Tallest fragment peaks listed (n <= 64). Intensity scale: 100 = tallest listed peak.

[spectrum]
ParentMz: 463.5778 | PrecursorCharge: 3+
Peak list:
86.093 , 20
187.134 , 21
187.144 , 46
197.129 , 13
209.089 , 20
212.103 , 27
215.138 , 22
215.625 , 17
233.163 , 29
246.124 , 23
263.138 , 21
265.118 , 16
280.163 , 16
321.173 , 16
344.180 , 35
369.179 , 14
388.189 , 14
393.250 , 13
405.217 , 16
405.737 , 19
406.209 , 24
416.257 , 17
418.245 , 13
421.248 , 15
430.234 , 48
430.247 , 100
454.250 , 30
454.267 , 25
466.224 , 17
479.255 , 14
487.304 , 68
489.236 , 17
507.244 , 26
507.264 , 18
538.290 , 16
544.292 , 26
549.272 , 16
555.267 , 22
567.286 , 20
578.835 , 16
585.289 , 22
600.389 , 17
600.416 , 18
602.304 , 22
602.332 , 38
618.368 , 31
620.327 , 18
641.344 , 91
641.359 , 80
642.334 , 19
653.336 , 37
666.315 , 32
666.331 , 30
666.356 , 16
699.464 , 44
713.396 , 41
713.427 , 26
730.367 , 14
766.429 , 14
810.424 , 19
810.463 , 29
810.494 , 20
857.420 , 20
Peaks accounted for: 430.247 -> y4, 641.344 -> y6, 187.144 -> a2, 344.180 -> b3, 507.244 -> b4, 544.292 -> y5, 215.138 -> b2, 620.327 -> b5, 215.625 -> y4++, 489.236 -> b4-H2O, 321.173 -> y6++, 405.217 -> internal-YLQ, 479.255 -> a4, 730.367 -> b6-H2O, 197.129 -> b2-H2O
Likeliest peptide: TIEYLQPNPASR, very high, 99%
PTMs: none; Mass error: +1.4 ppm; Explained intensity: 28%; Bonds covered: 7 of 11; Precursor neutral mass: 1387.712 Da

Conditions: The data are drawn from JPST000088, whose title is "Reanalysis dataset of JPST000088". Biological source: Homo sapiens. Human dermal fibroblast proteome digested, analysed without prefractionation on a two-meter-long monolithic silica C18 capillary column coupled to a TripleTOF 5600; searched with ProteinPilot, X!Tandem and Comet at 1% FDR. Proteins were subjected to digestion with trypsin. Spectra were acquired on TripleTOF 5600.